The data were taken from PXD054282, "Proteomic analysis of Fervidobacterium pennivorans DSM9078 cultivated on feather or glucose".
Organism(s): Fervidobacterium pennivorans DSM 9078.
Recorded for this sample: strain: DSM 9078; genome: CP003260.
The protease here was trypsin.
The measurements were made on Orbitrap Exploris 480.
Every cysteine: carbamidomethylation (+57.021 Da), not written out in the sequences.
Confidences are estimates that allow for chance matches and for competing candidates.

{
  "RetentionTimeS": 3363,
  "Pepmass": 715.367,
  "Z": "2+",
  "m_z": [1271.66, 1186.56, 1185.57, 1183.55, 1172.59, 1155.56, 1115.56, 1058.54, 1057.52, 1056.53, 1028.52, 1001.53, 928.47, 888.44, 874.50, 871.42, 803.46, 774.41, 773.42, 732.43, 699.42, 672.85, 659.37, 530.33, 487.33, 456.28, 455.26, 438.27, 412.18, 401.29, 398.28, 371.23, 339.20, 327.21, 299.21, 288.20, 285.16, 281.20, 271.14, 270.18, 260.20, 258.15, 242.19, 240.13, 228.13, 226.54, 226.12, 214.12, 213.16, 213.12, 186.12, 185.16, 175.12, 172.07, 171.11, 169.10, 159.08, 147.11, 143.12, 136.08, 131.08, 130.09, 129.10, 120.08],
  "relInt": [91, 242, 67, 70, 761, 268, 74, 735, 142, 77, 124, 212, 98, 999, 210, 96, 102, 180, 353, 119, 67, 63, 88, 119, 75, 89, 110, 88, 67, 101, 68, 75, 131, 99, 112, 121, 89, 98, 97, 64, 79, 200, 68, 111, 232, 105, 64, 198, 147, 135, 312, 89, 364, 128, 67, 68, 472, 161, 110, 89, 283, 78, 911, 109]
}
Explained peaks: 888.44: y7, 1172.59: y10, 1058.54: y9, 159.08: b2, 175.12: y1, 773.42: y6, 186.12: internal-VN-CO, 131.08: a2, 1155.56: y10-NH3, 1001.53: y8, 258.15: b3, 214.12: internal-VN, 172.07: internal-NG, 288.20: y2, 530.33: y4, 240.13: b3-H2O, 143.12: internal-AV-CO, 401.29: y3, 271.14: internal-VNG, 871.42: y7-NH3, 1271.66: y11, 285.16: internal-AVN, 659.37: y5, 171.11: internal-AV, 412.18: b5-NH3
Possible sequences:
1) SAVNGIDNEELLR: 99%
Modifications: none
Calculated mass: 1428.7209 Da
Backbone bonds with an ion: 11 of 12
Protein: Uncharacterized protein (Ferpe_0976, H9UC43)
Position in protein: 60-72
Neutral mass: 1428.719 Da
Order not shown by the fragments: S1-A2